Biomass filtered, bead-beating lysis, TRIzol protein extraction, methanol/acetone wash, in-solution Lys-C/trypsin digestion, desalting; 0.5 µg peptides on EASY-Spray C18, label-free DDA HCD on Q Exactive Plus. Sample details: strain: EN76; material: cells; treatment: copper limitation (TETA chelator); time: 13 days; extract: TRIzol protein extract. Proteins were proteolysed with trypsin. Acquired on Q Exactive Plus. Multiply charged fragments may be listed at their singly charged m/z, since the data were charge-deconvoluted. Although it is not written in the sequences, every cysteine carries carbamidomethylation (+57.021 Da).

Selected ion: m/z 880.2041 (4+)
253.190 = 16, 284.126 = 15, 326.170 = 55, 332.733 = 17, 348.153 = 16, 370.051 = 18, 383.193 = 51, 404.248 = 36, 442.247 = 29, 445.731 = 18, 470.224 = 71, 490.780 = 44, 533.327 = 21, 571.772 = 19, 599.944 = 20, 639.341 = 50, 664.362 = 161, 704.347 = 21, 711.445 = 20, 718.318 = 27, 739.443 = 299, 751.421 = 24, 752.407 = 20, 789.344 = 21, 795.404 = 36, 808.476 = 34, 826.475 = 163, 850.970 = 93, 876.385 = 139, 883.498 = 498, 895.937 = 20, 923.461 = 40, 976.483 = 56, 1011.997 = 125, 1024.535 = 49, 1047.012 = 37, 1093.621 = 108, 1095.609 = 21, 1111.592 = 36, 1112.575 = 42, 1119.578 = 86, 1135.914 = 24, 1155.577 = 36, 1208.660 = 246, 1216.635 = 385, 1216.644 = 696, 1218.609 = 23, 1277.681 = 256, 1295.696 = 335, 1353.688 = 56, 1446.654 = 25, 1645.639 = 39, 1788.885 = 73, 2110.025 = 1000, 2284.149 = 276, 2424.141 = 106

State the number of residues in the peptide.
Residue count: 32.

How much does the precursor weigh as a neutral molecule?
3516.787 Da, from (m/z − 1.00728) × 4.

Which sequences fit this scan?
  IAIDRGISGPLDSISAYCFKHPPVQMPYSVAK | 99%

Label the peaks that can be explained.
[(404.248, "y4"), (664.362, "y6"), (795.404, "y7"), (923.461, "y8"), (1119.578, "y10"), (1216.644, "y11"), (1353.688, "y12"), (1788.885, "y15"), (976.483, "y16²⁺"), (1011.997, "y17²⁺"), (2110.025, "y18"), (1155.577, "y20²⁺"), (739.443, "b7"), (826.475, "b8"), (883.498, "b9"), (442.247, "b9²⁺"), (490.780, "b10²⁺"), (1093.621, "b11"), (1208.660, "b12"), (1295.696, "b13"), (1047.012, "y18-NH3²⁺"), (808.476, "b8-H2O"), (1277.681, "b13-H2O"), (639.341, "b13-H2O²⁺"), (2284.149, "b21-H2O"), (711.445, "a7"), (326.170, "internal PLD"), (348.153, "internal PYS"), (383.193, "internal GPLD")]

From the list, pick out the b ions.
b7, b8, b9, b10, b11, b12 and b13.